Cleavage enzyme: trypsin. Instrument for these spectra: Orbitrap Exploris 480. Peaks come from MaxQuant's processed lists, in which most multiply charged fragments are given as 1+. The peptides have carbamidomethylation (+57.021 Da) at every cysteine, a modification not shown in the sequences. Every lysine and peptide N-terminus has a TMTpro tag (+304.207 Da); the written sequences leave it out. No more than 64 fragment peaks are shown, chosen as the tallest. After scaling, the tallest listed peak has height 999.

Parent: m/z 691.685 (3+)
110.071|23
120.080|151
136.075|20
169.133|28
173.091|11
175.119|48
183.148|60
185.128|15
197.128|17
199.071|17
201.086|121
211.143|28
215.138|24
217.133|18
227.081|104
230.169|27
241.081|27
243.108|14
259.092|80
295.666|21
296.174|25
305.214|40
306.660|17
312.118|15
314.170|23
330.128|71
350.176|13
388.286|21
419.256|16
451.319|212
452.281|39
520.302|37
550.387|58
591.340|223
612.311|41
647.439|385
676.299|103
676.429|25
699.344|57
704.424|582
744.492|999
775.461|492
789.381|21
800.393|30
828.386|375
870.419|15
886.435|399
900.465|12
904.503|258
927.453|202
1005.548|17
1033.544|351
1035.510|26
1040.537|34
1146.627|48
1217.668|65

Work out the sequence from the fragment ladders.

The precursor's neutral mass is 2072.033 Da, given m/z 691.685 and charge 3+.

Beginning at water plus a proton (19.018), read the y ions from the C-terminus:
y1 175.119: +156.101 = R
y(n) 676.299: +501.180 = a gap, left open
y(n) 789.381: +113.082 = L/I
y(n) 886.435: +97.054 = P
MH+ minus the last y ion: 1186.61 = a gap, left open

The b series goes from the N-terminus, and its starting value is a proton (1.007):
b1 452.281: +451.274 = F with the terminal +304.21
b2 612.311: +160.030 = C(+57.02)
b3 699.344: +87.033 = S
b4 828.386: +129.042 = E
b5 927.453: +99.067 = V
b6 1040.537: +113.084 = L/I

Joining the ladders at b 1040.537 and y 886.435: 147.08 = F

Putting the steps together: FCSEVLFPL<501.180>R. This is not a full sequence. L stands for leucine or isoleucine, which have the same mass.

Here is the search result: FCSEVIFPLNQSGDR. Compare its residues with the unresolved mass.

NQSGD weighs 501.182, for the gap of 501.180.
Its calculated mass is 2072.032 Da, and the precursor gives 2072.033.

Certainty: 99%
Peak annotations: immonium F 120.080 | y1 175.119 | cleaved tag 305.214 | b1 452.281 | b2 612.311 | y6 676.299 | b3 699.344 | y7 789.381 | a4 800.393 | b4 828.386 | y8 886.435 | b5 927.453 | b6 1040.537